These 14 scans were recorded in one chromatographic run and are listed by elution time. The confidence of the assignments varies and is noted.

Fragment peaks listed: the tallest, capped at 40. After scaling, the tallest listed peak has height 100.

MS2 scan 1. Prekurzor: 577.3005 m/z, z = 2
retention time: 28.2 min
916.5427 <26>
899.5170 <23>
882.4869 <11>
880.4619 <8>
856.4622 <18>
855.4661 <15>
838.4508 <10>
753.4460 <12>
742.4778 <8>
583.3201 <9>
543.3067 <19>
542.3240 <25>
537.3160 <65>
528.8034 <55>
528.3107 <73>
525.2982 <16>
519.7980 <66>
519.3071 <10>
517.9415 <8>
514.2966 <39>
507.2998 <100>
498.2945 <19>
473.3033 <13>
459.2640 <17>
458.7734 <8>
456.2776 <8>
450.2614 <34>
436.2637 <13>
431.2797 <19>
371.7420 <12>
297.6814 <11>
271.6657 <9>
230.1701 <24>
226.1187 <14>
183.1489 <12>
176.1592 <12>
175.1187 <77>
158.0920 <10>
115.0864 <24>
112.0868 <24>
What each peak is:
- imm(R-17), 112.0868
- y1-17, 158.0920
- y1, 175.1187
- cleaved tag, 230.1701
- b2-17, 456.2776
- b2, 473.3033
- y4, 514.2966
- precursor-98^2, 528.3107
- b3-98, 542.3240
- y5-98, 583.3201
Best match: [+229.1629]-SRS[+79.9663]PIER, probability 95%
Precursor error: +0.8 ppm
Protein: Transcription cofactor vestigial-like protein 4 (VGLL4, Q14135)
Protein's organism: Homo sapiens

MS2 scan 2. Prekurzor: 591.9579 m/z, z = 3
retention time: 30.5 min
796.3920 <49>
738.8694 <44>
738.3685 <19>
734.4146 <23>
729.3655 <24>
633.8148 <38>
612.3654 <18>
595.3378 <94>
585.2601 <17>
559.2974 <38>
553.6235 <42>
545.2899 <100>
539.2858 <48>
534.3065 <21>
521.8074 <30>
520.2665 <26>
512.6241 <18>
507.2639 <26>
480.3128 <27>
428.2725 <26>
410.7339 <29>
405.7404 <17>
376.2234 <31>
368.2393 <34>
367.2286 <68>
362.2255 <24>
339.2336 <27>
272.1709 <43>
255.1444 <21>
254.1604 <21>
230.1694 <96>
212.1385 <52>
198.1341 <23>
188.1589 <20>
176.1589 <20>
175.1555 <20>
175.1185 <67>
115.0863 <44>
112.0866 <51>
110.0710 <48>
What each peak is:
- imm(H), 110.0710
- imm(R-17), 112.0866
- y1, 175.1185
- cleaved tag, 230.1694
- y2-18, 254.1604
- y2-17, 255.1444
- y2, 272.1709
- a1, 339.2336
- b1, 367.2286
- b4^2, 376.2234
- b5-98^2, 410.7339
- y3, 428.2725
- b2, 480.3128
- precursor-98^3, 559.2974
- int PESDR, 585.2601
- b3, 595.3378
- b4-17, 734.4146
Best match: [+229.1629]-HLDRS[+79.9663]PESDRPR, probability 90% / [+229.1629]-HLDRSPES[+79.9663]DRPR, probability 10%
Localization is not certain.
Precursor error: -0.2 ppm
Protein: RNA-binding protein 15 (RBM15, Q96T37)
Protein's organism: Homo sapiens

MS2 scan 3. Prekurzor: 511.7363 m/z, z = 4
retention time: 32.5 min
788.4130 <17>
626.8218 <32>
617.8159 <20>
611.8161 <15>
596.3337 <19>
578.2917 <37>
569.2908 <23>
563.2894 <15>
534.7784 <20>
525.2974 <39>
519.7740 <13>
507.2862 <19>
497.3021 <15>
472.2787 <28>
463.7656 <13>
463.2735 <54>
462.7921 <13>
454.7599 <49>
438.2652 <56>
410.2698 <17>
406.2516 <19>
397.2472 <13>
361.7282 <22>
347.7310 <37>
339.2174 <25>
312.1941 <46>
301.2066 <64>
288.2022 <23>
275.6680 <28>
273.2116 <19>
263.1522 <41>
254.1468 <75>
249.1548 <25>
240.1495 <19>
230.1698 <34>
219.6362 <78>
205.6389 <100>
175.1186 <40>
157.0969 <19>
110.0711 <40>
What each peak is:
- imm(H), 110.0711
- y1, 175.1186
- b2^2, 219.6362
- cleaved tag, 230.1698
- b3-18^2, 254.1468
- b3^2, 263.1522
- a1, 273.2116
- y2, 288.2022
- b1, 301.2066
- a2, 410.2698
- b2, 438.2652
- a3, 497.3021
- b3-18, 507.2862
- b3, 525.2974
- b4, 596.3337
Best match: [+229.1629]-AHSAPS[+79.9663]S[+79.9663]GTSSRPGSIR, probability 10% / [+229.1629]-AHSAPSS[+79.9663]GTS[+79.9663]SRPGSIR, probability 10% / [+229.1629]-AHSAPS[+79.9663]SGTS[+79.9663]SRPGSIR, probability 5% / [+229.1629]-AHSAPSS[+79.9663]GTSS[+79.9663]RPGSIR, probability 5%
Localization is not certain.

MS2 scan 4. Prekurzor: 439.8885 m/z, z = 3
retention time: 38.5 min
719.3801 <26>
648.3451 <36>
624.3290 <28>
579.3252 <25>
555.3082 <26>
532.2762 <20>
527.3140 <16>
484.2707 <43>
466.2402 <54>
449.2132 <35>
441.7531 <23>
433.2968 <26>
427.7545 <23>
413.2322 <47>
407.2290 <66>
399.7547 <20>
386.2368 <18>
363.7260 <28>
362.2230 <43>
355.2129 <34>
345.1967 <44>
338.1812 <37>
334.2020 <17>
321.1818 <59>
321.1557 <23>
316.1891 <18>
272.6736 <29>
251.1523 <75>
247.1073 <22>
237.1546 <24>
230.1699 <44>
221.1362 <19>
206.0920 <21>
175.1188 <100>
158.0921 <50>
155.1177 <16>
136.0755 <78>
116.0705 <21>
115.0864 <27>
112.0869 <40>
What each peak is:
- imm(R-17), 112.0869
- imm(Y), 136.0755
- y1-17, 158.0921
- y1, 175.1188
- cleaved tag, 230.1699
- b2^2, 251.1523
- y2-17, 321.1557
- b4-98^2, 321.1818
- y2, 338.1812
- b1, 345.1967
- precursor-98^3, 407.2290
- b6-98^2, 441.7531
- y3-17, 449.2132
- y3, 466.2402
- b2-17, 484.2707
- b3-17, 555.3082
- y4, 579.3252
- y5-98, 648.3451
- y6-98, 719.3801
Best match: [+229.1629]-DRAS[+79.9663]LQYR, probability 99%
Precursor error: -0.3 ppm
Protein: Inner nuclear membrane protein Man1 (LEMD3, Q9Y2U8)
Protein's organism: Homo sapiens

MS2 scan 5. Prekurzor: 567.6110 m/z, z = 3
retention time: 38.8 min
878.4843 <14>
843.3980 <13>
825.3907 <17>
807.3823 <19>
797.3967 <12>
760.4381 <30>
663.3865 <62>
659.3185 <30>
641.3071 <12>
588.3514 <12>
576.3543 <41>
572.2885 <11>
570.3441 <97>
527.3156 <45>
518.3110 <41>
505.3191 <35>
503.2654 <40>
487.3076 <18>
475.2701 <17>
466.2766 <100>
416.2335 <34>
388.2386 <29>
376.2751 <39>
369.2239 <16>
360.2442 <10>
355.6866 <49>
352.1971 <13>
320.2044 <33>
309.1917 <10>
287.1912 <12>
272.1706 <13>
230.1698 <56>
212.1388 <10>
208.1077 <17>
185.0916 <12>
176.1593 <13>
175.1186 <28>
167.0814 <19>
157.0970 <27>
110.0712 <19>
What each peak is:
- cleaved tag, 230.1698
- b1, 287.1912
- y1, 376.2751
- a2, 388.2386
- b2, 416.2335
- a3, 475.2701
- y2-18, 487.3076
- b3, 503.2654
- y2, 505.3191
- b4-18, 572.2885
- y3, 576.3543
- b5-98, 659.3185
- y4, 663.3865
- y5, 760.4381
- b7-98, 843.3980
Best match: [+229.1629]-GESSS[+79.9663]PSPSAEK[+229.1629], probability 70% / [+229.1629]-GESS[+79.9663]SPSPSAEK[+229.1629], probability 15% / [+229.1629]-GESSSPS[+79.9663]PSAEK[+229.1629], probability 10%
Localization is not certain.
Protein: Protein ITPRID2 (ITPRID2, P28290)
Protein's organism: Homo sapiens

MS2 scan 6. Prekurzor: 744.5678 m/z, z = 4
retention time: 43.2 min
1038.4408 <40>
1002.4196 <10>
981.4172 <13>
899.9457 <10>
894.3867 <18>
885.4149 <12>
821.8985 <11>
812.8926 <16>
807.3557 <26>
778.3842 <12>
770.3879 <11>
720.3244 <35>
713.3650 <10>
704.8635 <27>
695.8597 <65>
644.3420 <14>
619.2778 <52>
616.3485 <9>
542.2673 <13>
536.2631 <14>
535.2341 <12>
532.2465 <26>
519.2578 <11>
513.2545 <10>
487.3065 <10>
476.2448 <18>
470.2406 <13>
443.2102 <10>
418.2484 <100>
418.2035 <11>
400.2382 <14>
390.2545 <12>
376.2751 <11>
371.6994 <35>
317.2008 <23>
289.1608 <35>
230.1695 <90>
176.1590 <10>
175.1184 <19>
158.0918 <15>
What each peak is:
- y1-17, 158.0918
- y1, 175.1184
- cleaved tag, 230.1695
- y3, 289.1608
- b1, 317.2008
- a2, 390.2545
- b2-18, 400.2382
- y4, 418.2035
- b2, 418.2484
- a3, 487.3065
- y5, 532.2465
- a4, 616.3485
- y6, 619.2778
- b4, 644.3420
- b5-98, 713.3650
- y7, 720.3244
- b6-98, 770.3879
- y8, 807.3557
- b7-98, 885.4149
- y9, 894.3867
- y10, 981.4172
- y11, 1038.4408
Best match: [+229.1629]-STPES[+79.9663]GDSDK[+229.1629]ES[+79.9663]VGSSSTSNEGGR, probability 60% / [+229.1629]-STPES[+79.9663]GDS[+79.9663]DK[+229.1629]ESVGSSSTSNEGGR, probability 35%
Localization is not certain.
Protein: OTU domain-containing protein 7B (OTUD7B, Q6GQQ9)
Protein's organism: Homo sapiens

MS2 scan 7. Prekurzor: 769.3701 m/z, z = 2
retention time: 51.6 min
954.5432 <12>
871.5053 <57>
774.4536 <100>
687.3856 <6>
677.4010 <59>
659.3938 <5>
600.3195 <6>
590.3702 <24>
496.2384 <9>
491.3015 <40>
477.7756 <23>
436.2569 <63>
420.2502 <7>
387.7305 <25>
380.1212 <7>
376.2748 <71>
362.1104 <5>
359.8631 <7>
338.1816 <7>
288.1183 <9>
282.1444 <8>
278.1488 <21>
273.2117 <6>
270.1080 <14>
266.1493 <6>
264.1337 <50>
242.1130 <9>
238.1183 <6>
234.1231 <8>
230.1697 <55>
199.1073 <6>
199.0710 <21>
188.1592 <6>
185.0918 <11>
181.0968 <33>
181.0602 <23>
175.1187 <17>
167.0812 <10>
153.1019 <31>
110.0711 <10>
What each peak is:
- int PS-18, 167.0812
- int PT-18, 181.0968
- int PS, 185.0918
- b2-18, 199.0710
- int PT, 199.1073
- cleaved tag, 230.1697
- int PPS-18, 264.1337
- b3-18, 270.1080
- int PPS, 282.1444
- b3, 288.1183
- int PTT[+79.9663]-18, 362.1104
- y1, 376.2748
- int PTT[+79.9663], 380.1212
- y6^2, 436.2569
- y7-98^2, 477.7756
- y2, 491.3015
- int PPSVD, 496.2384
- y3, 590.3702
- y4-18, 659.3938
- y4, 677.4010
- y5, 774.4536
- y6, 871.5053
- y7-98, 954.5432
Best match: [+42.0106]-SSAPTT[+79.9663]PPSVDK[+229.1629], probability 95%
Precursor error: -1.2 ppm
Protein: Serine/threonine-protein phosphatase 2A 56 kDa regulatory subunit epsilon isoform (PPP2R5E, Q16537)
Protein's organism: Homo sapiens

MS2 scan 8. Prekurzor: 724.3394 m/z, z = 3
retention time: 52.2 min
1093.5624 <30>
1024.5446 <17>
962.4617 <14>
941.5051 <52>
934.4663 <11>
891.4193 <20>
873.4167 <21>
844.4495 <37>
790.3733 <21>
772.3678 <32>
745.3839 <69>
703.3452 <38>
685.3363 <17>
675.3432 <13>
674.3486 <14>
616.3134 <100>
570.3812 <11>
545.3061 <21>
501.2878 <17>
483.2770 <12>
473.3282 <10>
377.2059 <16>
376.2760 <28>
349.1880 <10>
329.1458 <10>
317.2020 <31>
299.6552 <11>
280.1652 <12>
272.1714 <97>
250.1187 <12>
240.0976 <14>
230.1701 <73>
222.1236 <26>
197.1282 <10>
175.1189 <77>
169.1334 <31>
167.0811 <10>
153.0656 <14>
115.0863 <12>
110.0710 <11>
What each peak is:
- int PV-28, 169.1334
- y1, 175.1189
- int PV, 197.1282
- cleaved tag, 230.1701
- b1, 317.2020
- int AEQ, 329.1458
- b3-18, 483.2770
- b3, 501.2878
- y4, 545.3061
- b4, 616.3134
- y5, 674.3486
- b5-18, 685.3363
- b5, 703.3452
- y6, 745.3839
- b6-18, 772.3678
- b6, 790.3733
- y7, 844.4495
- b7-18, 873.4167
- b7, 891.4193
- a8, 934.4663
- y8, 941.5051
- b8, 962.4617
- y9-98, 1024.5446
Best match: [+229.1629]-SPSDSSTAST[+79.9663]PVAEQIER, probability 90% / [+229.1629]-SPSDSSTAS[+79.9663]TPVAEQIER, probability 10%
Localization is not certain.
Precursor error: -1.4 ppm
Protein: Drebrin (DBN1, Q16643)
Protein's organism: Homo sapiens

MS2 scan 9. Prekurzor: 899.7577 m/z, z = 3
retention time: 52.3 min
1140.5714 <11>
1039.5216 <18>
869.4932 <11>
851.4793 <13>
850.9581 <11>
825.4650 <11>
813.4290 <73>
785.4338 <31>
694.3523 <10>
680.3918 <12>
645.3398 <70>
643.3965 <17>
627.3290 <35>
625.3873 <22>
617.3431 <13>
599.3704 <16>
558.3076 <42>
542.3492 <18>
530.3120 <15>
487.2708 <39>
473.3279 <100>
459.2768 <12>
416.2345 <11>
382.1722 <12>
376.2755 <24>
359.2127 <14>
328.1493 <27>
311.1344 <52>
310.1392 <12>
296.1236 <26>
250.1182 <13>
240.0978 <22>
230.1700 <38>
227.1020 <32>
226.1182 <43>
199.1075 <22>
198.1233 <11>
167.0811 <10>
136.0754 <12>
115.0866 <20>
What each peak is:
- int PQ-28, 198.1233
- int TP, 199.1075
- int PQ, 226.1182
- int PE, 227.1020
- cleaved tag, 230.1700
- int PET-18, 310.1392
- int PET, 328.1493
- b1, 359.2127
- y1, 376.2755
- b2, 416.2345
- a3, 459.2768
- y2, 473.3279
- b3, 487.2708
- a4, 530.3120
- y3-98, 542.3492
- b4, 558.3076
- a5, 617.3431
- b5-18, 627.3290
- y4-98, 643.3965
- b5, 645.3398
- a7, 785.4338
- b7, 813.4290
- y6-98, 869.4932
- b9, 1039.5216
- b10, 1140.5714
Best match: [+229.1629]-EGAASPAPETPQPTS[+79.9663]PETS[+79.9663]PK[+229.1629], probability 80% / [+229.1629]-EGAASPAPETPQPT[+79.9663]SPETS[+79.9663]PK[+229.1629], probability 15%
Localization is not certain.
Protein: Coiled-coil domain-containing protein 9 (CCDC9, Q9Y3X0)
Protein's organism: Homo sapiens

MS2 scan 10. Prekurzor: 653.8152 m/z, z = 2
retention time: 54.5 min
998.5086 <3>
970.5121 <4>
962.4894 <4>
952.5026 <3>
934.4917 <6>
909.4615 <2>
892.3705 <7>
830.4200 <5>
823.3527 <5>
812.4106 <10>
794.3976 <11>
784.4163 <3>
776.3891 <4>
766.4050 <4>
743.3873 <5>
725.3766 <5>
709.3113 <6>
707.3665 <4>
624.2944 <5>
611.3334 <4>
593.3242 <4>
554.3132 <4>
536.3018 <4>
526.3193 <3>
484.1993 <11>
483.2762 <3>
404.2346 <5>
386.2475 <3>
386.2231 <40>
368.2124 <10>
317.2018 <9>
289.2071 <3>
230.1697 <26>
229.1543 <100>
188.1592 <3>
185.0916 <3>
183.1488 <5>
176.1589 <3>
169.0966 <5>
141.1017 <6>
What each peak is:
- int PA-28, 141.1017
- int PA, 169.0966
- int SP, 185.0916
- y2, 229.1543
- cleaved tag, 230.1697
- a1, 289.2071
- b1, 317.2018
- b2-98, 386.2231
- b3-98, 483.2762
- b2, 484.1993
- b4-98, 554.3132
- b5-98, 611.3334
- b5, 709.3113
- b6-98, 725.3766
- b7-98, 812.4106
- b6, 823.3527
- b7-18, 892.3705
- b8-98, 909.4615
Best match: [+229.1629]-SS[+79.9663]PAGNSPAPL, probability 99%
Precursor error: -0.8 ppm

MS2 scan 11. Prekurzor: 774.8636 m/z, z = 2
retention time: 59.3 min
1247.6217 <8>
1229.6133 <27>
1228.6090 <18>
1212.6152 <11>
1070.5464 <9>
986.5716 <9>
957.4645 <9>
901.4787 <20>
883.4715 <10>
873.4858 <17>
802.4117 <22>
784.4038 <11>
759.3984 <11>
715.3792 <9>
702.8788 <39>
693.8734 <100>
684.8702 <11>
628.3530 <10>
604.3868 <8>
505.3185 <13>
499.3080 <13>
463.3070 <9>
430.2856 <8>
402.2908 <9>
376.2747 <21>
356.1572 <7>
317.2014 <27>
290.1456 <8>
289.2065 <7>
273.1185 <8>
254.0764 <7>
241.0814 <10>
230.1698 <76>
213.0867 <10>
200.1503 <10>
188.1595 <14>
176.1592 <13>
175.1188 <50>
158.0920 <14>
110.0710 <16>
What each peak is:
- y1-17, 158.0920
- y1, 175.1188
- cleaved tag, 230.1698
- y2-17, 273.1185
- a1, 289.2065
- y2, 290.1456
- b1, 317.2014
- a2, 402.2908
- b2, 430.2856
- b3-98, 499.3080
- b4-98, 628.3530
- b5-98, 715.3792
- y7-64, 759.3984
- b6-98, 802.4117
- b7-98, 901.4787
Best match: [+229.1629]-SLS[+79.9663]ESSVIM[+15.9949]DR, probability 85% / [+229.1629]-SLSES[+79.9663]SVIM[+15.9949]DR, probability 10% / [+229.1629]-SLSESS[+79.9663]VIM[+15.9949]DR, probability 5%
Localization is not certain.
Precursor error: +1.4 ppm
Protein: Zinc finger protein 106 (ZNF106, Q9H2Y7)
Protein's organism: Homo sapiens

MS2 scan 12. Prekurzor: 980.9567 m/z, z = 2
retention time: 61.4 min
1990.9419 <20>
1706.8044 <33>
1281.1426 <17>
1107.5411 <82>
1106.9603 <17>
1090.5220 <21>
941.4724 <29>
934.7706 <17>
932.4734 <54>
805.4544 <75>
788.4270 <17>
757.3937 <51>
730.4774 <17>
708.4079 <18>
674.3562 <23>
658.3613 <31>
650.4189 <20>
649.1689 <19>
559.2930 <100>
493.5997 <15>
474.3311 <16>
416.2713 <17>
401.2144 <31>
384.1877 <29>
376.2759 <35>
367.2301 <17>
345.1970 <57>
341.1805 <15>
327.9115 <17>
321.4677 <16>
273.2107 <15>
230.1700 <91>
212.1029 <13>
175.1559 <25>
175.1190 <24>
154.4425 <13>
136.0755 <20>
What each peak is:
- y1, 175.1190
- cleaved tag, 230.1700
- b1, 345.1970
- y3-17, 384.1877
- y3, 401.2144
- a2, 416.2713
- b3, 559.2930
- b4, 658.3613
- y6, 708.4079
- y7-17, 788.4270
- y7, 805.4544
Best match: [+229.1629]-DVDVSEDS[+79.9663]PPPLPER, probability 75% / [+229.1629]-DVDVS[+79.9663]EDSPPPLPER, probability 20%
Localization is not certain.
Protein: Tyrosine-protein phosphatase non-receptor type 12 (PTPN12, Q05209)
Protein's organism: Homo sapiens

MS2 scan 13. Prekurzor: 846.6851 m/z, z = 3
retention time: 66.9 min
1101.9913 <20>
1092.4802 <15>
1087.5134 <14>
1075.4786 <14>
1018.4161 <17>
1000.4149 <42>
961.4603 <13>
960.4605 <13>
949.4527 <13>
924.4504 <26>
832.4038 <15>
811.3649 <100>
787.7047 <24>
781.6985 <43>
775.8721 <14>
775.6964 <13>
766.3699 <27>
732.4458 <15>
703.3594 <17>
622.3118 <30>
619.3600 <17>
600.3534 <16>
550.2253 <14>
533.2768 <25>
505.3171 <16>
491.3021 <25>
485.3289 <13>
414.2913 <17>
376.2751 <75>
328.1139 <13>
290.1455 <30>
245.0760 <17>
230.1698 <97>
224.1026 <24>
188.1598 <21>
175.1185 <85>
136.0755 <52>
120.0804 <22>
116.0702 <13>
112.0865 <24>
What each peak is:
- imm(R-17), 112.0865
- imm(Y), 136.0755
- y1, 175.1185
- cleaved tag, 230.1698
- y2, 290.1455
- b3, 533.2768
- y4, 550.2253
- b8^2, 622.3118
- b5, 811.3649
- b6, 924.4504
- b7, 1087.5134
Best match: [+229.1629]-ESSYDIYRVPS[+79.9663]SQS[+79.9663]MEDR, probability 30% / [+229.1629]-ESSYDIYRVPSS[+79.9663]QS[+79.9663]MEDR, probability 25% / [+229.1629]-ESSYDIYRVPS[+79.9663]S[+79.9663]QSMEDR, probability 20%
Localization is not certain.

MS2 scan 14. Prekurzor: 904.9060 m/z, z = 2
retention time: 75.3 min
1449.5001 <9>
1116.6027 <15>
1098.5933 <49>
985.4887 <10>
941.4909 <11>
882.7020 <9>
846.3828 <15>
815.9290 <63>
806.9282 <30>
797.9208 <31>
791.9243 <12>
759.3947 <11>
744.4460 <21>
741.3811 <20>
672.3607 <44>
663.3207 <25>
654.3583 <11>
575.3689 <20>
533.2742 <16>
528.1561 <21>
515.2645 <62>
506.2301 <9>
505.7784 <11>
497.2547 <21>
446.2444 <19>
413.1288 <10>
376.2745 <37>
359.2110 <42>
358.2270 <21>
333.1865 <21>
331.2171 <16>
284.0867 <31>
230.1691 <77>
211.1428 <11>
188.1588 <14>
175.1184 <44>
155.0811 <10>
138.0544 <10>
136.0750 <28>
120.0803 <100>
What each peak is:
- imm(F), 120.0803
- y1, 175.1184
- int PL, 211.1428
- cleaved tag, 230.1691
- a1, 331.2171
- y3, 333.1865
- b1, 359.2110
- b2, 446.2444
- b3-98, 515.2645
- y6-18, 654.3583
- y6, 672.3607
- y7-98, 741.3811
- y10-98, 1098.5933
Best match: [+229.1629]-ESS[+79.9663]PFLS[+79.9663]PLEASR, probability 99%
Precursor error: -1.3 ppm
Protein: Solute carrier family 12 member 4 (SLC12A4, Q9UP95)
Protein's organism: Homo sapiens

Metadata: The sample was obtained from Homo sapiens. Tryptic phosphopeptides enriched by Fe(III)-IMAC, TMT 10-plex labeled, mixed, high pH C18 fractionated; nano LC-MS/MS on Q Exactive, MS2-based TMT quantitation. The sample: material: biliary tract cancer cells; strain: KKU-100; time: 30 min; extract: Fe(III)-IMAC phosphopeptide enrichment. Proteins were cut into peptides with trypsin. The mass spectrometer used for acquisition was Q Exactive.